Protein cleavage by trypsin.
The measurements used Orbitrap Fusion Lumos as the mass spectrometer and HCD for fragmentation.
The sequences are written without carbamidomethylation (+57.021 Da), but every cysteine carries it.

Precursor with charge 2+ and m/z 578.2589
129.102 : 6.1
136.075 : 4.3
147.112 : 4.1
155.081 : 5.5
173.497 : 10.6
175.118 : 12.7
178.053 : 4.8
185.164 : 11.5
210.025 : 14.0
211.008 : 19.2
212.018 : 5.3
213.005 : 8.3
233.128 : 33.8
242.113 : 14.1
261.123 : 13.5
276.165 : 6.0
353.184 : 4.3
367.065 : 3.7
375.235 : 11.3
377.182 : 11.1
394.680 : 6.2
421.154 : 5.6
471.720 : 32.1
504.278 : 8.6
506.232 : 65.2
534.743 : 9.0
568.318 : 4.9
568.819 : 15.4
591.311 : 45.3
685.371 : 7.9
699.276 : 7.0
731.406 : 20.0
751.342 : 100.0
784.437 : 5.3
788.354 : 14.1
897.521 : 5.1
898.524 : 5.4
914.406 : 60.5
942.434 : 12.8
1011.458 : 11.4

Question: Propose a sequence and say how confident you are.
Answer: SGPYCSESIR
Assignment confidence: 0.99

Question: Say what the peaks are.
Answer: 175.118 y1, 375.235 y3, 504.278 y4, 591.311 y5, 751.342 y6, 914.406 y7, 1011.458 y8, 506.232 y8(2+), 534.743 y9(2+), 242.113 b3, 155.081 internal-GP, 233.128 internal-PY-CO, 261.123 internal-PY, 421.154 internal-PYC, 136.075 imm(Y)

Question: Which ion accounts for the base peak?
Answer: The peak at m/z 751.342 comes from y6, that is, the last 6 residues (CSESIR), charge 1+.

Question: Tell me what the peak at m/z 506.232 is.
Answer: That peak, m/z 506.232, is y8(2+): the last 8 residues (PYCSESIR), charge 2+.

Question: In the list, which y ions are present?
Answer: y1, y3, y4, y5, y6, y7, y8 and y9.

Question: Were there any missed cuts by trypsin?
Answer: None.